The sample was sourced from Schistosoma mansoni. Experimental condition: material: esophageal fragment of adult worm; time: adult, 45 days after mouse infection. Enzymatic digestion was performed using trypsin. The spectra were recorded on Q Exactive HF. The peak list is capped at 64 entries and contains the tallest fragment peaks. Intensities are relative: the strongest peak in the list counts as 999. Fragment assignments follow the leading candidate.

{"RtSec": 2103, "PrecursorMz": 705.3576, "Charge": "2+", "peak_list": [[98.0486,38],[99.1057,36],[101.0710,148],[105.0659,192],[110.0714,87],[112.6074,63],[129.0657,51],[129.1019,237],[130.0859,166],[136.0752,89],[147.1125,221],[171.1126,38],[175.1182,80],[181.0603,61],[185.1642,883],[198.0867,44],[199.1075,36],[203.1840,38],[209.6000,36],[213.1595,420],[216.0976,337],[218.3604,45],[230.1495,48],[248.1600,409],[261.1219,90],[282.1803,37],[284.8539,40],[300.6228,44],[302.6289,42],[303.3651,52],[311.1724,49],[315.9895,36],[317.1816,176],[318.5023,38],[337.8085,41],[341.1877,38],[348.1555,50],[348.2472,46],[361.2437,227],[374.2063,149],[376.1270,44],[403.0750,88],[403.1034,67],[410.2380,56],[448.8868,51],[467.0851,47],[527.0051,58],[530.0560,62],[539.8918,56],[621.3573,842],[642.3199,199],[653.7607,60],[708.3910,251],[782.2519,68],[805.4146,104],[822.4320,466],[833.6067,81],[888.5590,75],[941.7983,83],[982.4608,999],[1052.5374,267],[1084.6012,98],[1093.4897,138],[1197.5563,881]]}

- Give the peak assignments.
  [(101.0710, "Imm-Q"), (129.1019, "y1-H2O"), (130.0859, "y1-NH3"), (136.0752, "Imm-Y"), (147.1125, "y1"), (185.1642, "a2"), (198.0867, "int. SQ-H2O"), (213.1595, "b2"), (216.0976, "int. SQ"), (230.1495, "y2-H2O"), (248.1600, "y2"), (261.1219, "int. PY"), (282.1803, "b3-H2O"), (348.1555, "int. SPY"), (361.2437, "y3"), (374.2063, "int. PYI"), (376.1270, "int. SQC(cam)"), (410.2380, "b4-H2O"), (621.3573, "y5"), (708.3910, "y6"), (805.4146, "y7-NH3"), (822.4320, "y7"), (982.4608, "y8"), (1093.4897, "y9-NH3"), (1197.5563, "y10")]

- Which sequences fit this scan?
  VLSQC(cam)NSPYITK
Assignment confidence: very high, 99%

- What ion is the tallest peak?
  The ion y8 gives the peak at m/z 982.4608; it corresponds to the last 8 residues (CNSPYITK), charge 1+.